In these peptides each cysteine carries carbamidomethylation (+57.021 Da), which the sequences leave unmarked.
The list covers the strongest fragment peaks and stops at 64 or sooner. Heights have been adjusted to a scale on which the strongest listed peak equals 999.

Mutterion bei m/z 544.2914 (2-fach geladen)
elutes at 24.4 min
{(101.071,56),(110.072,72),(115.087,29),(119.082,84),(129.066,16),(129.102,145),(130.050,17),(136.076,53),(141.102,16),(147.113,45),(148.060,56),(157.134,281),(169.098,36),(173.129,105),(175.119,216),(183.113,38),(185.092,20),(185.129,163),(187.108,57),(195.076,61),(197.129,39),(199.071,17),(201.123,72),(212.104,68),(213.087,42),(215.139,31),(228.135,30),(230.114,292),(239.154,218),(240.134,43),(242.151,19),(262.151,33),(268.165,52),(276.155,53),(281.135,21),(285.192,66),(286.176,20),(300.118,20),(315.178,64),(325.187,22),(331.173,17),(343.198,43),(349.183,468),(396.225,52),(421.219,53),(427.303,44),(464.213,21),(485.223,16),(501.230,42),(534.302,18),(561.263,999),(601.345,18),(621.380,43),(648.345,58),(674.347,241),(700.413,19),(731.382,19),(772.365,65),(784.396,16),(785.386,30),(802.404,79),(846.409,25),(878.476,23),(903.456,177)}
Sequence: ALTQIPDSSR [confident, 99%]
Elemental formula: C45H78N14O17
Theoretical neutral mass: 1086.5669 Da
Matched intensity: 66%
From protein: Nuclear pore complex protein Nup160 (Nup160, Q9Z0W3)
Position in protein: 986-995
Species: Mus musculus
Peaks accounted for:
mz,ion
561.263,y5
349.183,y3
230.114,TQ internal
157.134,a2
674.347,y6
175.119,y1
903.456,y8
185.129,b2
802.404,y7
212.104,TQ-18 internal
101.071,imm(Q)
268.165,b3-18
396.225,b4-18
343.198,LTQ internal
213.087,PD internal
197.129,LT-18 internal
262.151,y2
215.139,LT internal
785.386,y7-17
325.187,LTQ-18 internal
281.135,y5^2
464.213,y4
300.118,PDS internal
185.092,PD-28 internal
286.176,b3
242.151,QI internal
331.173,y3-18
784.396,y7-18

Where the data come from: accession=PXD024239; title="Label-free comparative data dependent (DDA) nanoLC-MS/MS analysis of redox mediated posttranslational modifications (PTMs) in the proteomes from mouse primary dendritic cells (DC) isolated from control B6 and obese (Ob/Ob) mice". The sample material stems from Mus musculus. Digestion was done with trypsin. Instrument for these spectra: Q Exactive HF.